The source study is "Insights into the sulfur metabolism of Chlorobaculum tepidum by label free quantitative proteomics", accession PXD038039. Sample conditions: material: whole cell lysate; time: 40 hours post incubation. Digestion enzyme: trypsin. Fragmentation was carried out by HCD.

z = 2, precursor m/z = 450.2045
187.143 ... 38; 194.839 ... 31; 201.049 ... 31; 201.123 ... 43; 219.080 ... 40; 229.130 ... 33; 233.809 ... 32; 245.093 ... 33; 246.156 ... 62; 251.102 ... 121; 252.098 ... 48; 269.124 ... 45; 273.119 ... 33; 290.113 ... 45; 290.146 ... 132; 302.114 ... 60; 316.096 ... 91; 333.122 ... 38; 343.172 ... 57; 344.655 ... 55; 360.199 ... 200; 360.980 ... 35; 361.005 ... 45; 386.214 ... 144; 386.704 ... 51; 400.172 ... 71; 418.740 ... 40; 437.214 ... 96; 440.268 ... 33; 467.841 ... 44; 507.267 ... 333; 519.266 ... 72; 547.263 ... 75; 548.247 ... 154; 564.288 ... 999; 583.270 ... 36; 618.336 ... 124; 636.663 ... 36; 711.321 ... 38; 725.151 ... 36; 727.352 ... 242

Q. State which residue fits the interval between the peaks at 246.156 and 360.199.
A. The residue mass of asparagine (N) is 114.043, which matches the gap of 114.043.

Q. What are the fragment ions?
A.
564.288 → y5
507.267 → y4
727.352 → y6
360.199 → y3
547.263 → y5-NH3
246.156 → y2
343.172 → y3-NH3
229.130 → y2-NH3

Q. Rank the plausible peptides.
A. GDYGFNAR
Chance of being right: 99%

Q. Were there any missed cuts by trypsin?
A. It has none.

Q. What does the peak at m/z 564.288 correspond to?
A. Ion: y5. m/z: 564.288. Corresponds to the last 5 residues (GFNAR), charge 1+.

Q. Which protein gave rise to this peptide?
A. Chaperonin GroEL (groEL, Q8KF02), residues 475 to 482.

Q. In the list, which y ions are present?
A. y2, y3, y4, y5 and y6.